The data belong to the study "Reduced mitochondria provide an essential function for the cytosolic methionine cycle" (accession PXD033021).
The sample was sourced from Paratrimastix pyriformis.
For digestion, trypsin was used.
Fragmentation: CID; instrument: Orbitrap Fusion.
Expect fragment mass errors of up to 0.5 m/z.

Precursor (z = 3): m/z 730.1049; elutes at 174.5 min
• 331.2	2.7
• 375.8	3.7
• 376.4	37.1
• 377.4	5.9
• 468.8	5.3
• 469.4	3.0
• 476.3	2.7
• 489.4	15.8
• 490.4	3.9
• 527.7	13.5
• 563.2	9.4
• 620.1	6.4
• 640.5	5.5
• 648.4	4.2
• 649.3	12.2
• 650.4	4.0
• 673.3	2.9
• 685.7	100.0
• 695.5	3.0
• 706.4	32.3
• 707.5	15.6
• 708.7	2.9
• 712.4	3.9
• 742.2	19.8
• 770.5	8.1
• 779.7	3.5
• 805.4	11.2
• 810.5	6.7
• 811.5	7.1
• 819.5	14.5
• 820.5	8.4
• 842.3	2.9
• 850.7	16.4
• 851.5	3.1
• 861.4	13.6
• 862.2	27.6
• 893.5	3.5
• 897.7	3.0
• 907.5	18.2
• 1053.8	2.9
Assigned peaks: [(685.7, "b12 2+"), (376.4, "y1"), (706.4, "y4"), (742.2, "b13 2+"), (907.5, "b16 2+"), (850.7, "b15 2+"), (489.4, "y2"), (707.5, "y4 iso1"), (819.5, "y5"), (527.7, "b9 2+"), (649.3, "y3"), (563.2, "b10 2+"), (820.5, "y5 iso1"), (770.5, "b14 2+"), (810.5, "b6"), (620.1, "b11 2+"), (377.4, "y1 iso1"), (640.5, "b4"), (468.8, "b8-H2O 2+"), (650.4, "y3 iso1"), (490.4, "y2 iso1"), (897.7, "b7"), (1053.8, "b9")]
Call: (tmt)-LALLGISGVANMLGC(cam)IK(tmt) (near certain)
Modifications: a TMT 6/10/11-plex tag on the N-terminus, carbamidomethylation on C15 and a TMT 6/10/11-plex tag on K17
Calculated monoisotopic mass: 2187.2889 Da
Precursor error: +1.8 ppm
Intensity explained: 78%
Bonds covered: 11 of 16
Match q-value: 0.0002
Source protein: Trehalase (PAPYR_6111, A0ABQ8UFV5)
Residues: 922-938
Measured neutral mass: 2187.293 Da
Stretches of unproven order: L1-L4, G5-I6, G8-V9